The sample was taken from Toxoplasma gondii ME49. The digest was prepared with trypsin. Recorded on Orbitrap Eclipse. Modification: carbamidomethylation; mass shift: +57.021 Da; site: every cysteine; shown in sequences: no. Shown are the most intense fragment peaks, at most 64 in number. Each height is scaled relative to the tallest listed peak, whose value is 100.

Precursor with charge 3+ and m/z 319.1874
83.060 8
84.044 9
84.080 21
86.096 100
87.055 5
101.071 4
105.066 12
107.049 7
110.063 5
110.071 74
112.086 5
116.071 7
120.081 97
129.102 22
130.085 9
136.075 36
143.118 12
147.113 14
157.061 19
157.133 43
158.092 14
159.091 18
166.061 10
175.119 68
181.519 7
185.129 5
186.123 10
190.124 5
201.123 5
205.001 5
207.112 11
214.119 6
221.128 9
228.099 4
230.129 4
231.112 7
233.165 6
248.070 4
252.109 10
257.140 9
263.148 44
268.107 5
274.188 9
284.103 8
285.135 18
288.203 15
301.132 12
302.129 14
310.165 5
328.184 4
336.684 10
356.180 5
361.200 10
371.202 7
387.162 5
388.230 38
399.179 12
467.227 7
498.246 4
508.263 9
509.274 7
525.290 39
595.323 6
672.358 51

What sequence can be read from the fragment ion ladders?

The precursor is at m/z 319.1874, its charge is 3+, and its neutral mass is 954.540 Da.

For the y series, read from the C-terminus and start from water plus a proton (19.018):
y1 175.119: +156.101 = R
y2 274.188: +99.069 = V
y3 388.230: +114.042 = N
y4 525.290: +137.060 = H
y5 672.358: +147.068 = F
The gap from the last y ion to the whole peptide (MH+) is 283.19, which corresponds to a gap, not read here

The steps fix <283.19>FHNVR, where a mass stands for residues that they leave open.

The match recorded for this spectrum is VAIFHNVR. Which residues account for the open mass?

283.19 Da is VAI, whose residues add up to 283.190.
Its calculated mass is 954.540 Da, and the precursor gives 954.540.

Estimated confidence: 0.99
Annotated peaks:
86.096,imm L/I
120.081,imm F
110.071,imm H
175.119,y1
672.358,y5
263.148,y4++
157.133,AI-CO internal
525.290,y4
388.230,y3
285.135,FH internal
158.092,y1-NH3
399.179,FHN internal
143.118,a2
336.684,y5++
252.109,HN internal
186.123,NV-CO internal
274.188,y2
257.140,FH-CO internal
508.263,y4-NH3
371.202,y3-NH3
214.119,NV internal
112.086,imm R-NH3
87.055,imm N
185.129,AI internal
498.246,FHNV internal